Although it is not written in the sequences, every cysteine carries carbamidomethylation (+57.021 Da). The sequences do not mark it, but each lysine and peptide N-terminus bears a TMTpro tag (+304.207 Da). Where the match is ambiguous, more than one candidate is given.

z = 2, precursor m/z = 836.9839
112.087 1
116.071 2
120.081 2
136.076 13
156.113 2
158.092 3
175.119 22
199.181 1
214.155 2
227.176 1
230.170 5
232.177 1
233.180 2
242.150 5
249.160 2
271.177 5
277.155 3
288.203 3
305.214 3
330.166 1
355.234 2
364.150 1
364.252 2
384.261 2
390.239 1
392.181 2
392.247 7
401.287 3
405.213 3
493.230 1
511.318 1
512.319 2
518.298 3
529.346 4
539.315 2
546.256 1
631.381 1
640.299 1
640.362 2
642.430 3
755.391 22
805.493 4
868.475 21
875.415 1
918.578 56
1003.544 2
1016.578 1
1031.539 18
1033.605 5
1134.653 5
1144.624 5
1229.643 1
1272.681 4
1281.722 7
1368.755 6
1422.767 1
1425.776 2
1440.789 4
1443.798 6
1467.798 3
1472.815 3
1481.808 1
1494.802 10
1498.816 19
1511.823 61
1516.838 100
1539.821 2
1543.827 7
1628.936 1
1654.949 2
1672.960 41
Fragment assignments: 112.087 is immonium R-NH3, 120.081 is immonium F, 136.076 is immonium Y, 158.092 is y1-NH3, 175.119 is y1, 199.181 is int(II-CO), 214.155 is int(IQ-CO), 227.176 is int(II), 242.150 is int(IQ), 249.160 is int(LY-CO), 271.177 is y2-NH3, 277.155 is int(LY), 288.203 is y2, 305.214 is whole tag, 330.166 is int(TDL), 355.234 is int(IQI), 364.150 is int(FTD), 364.252 is a1, 384.261 is y3-NH3, 390.239 is int(LYI), 392.181 is int(DLY), 392.247 is b1, 401.287 is y3, 405.213 is int(YIQ), 493.230 is int(TDLY), 511.318 is a2, 512.319 is y4-NH3, 518.298 is int(LYIQ), 529.346 is y4, 539.315 is b2, 640.362 is b3, 642.430 is y5, 755.391 is b4, 805.493 is y6, 868.475 is b5, 918.578 is y7, 1003.544 is a6, 1016.578 is y8-NH3, 1031.539 is b6, 1033.605 is y8, 1134.653 is y9, 1144.624 is b7, 1272.681 is b8, 1281.722 is y10, 1672.960 is p
Best hit: SFTDLYIQIIR
Probability correct: 99%
Not ruled out: nothing close
Mods: only the fixed ones
Theoretical neutral mass: 1671.9520 Da
Mass error: +0.7 ppm
Explained intensity: 55%
Cleavages seen: 10 of 10
Protein: Atypical kinase COQ8A, mitochondrial (COQ8A, Q8NI60)
Protein positions: 517-527
Neutral mass: 1671.953 Da
Residues the ladder does not order: none

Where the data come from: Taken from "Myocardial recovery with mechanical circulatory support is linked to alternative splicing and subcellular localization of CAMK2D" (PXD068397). Biological source: Homo sapiens. Protease for the digest: trypsin. Data were collected on Q Exactive HF-X. The peak lists were processed by MaxQuant, which moves fragments of known charge to their 1+ m/z.